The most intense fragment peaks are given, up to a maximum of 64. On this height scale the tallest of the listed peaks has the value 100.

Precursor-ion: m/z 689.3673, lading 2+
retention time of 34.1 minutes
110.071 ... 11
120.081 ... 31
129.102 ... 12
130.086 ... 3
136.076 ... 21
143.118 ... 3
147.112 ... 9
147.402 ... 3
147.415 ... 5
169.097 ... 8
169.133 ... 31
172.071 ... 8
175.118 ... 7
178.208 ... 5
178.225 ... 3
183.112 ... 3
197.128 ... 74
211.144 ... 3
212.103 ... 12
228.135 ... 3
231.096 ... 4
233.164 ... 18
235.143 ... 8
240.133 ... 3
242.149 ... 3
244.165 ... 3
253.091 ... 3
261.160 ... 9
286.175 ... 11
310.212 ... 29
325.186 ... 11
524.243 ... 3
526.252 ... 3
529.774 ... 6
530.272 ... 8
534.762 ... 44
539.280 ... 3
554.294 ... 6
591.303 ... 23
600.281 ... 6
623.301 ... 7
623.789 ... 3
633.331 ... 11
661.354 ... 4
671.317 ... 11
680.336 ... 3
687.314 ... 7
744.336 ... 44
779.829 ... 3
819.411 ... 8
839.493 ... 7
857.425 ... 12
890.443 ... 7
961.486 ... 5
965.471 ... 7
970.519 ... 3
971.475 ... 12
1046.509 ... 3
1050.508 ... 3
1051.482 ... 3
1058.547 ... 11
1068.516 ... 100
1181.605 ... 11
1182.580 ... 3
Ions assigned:
mz,ion
175.118,y(1) +R
600.281,y(6)
687.314,y(7) +S
744.336,y(8) +G
857.425,y(9) +I
971.475,y(10) +N
1068.516,y(11) +P
534.762,y(11)^2
1181.605,y(12) +L
591.303,y(12)^2
197.128,b(2) +PV
310.212,b(3) +L
1050.508,y(11)-H2O
1051.482,y(11)-NH3
169.133,a(2)
211.144,internal-LP
212.103,internal-PN
228.135,internal-NI
325.186,internal-LPN
110.071,H immonium
Candidate peptides:
1. PVLPNIGSGGSSHR - 99%
PTMs: none
Elemental formula: C58H96N20O19
Calculated mass: 1376.7161 Da
Error: +2.9 ppm
Explained intensity: 60%
Measured neutral mass: 1376.720 Da
Peptide ends: one end was not made by the enzyme
Order not shown by the fragments: P1-V2, G9-H13

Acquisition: Sample details: run type: standard; material: synthetic tryptic peptide pool. The measurements used Orbitrap Fusion ETD as the mass spectrometer and HCD for fragmentation. No biological sample was used; the peptides were synthesised.